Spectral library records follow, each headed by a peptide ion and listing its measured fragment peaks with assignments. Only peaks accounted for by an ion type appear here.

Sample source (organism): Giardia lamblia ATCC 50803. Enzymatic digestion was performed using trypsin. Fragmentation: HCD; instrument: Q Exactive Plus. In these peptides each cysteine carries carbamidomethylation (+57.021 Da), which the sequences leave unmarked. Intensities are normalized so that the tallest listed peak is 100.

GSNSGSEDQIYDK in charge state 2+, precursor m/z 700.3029
127.050 | 12 = b2-H2O
129.102 | 100 = y1-H2O
130.086 | 32 = y1-NH3
136.076 | 37 = imm(Y)
145.061 | 27 = b2
147.113 | 67 = y1
174.087 | 18 = int SN-CO
202.082 | 37 = int SN
241.094 | 20 = b3-H2O
259.104 | 18 = b3
262.139 | 71 = y2
328.124 | 16 = b4-H2O
346.135 | 22 = b4
425.204 | 98 = y3
538.288 | 29 = y4
666.346 | 25 = y5
781.373 | 39 = y6
910.414 | 31 = y7
997.445 | 45 = y8
1054.469 | 87 = y9
1141.496 | 53 = y10
Confidence: 99%

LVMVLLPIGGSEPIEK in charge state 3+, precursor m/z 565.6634
129.102 | 33 = y1-H2O
130.086 | 21 = y1-NH3
147.113 | 32 = y1
185.165 | 62 = a2
213.160 | 38 = b2
315.168 | 19 = int IGGS
344.200 | 54 = b3
443.269 | 24 = b4
457.284 | 22 = int MVLL
486.292 | 63 = y4
556.357 | 36 = b5
669.437 | 25 = b6
759.391 | 29 = y7
816.410 | 100 = y8
1026.546 | 42 = y10
Confidence: 99%